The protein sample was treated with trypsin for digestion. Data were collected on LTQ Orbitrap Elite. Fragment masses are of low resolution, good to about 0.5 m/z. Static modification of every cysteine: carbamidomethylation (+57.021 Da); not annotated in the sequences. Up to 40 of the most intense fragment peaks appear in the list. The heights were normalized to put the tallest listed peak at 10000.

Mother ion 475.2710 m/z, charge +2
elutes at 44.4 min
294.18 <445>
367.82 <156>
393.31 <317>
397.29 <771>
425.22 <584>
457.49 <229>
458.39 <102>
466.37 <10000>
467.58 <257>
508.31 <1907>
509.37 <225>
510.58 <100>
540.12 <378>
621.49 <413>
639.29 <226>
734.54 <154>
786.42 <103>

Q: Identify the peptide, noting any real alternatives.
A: {"QSLIDVFK": 0.99}

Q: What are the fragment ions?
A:
- 294.18: y2
- 393.31: y3
- 425.22: b4-NH3
- 466.37: prec-H2O++
- 508.31: y4
- 509.37: y4 13C
- 621.49: y5
- 639.29: b6-NH3
- 786.42: b7-NH3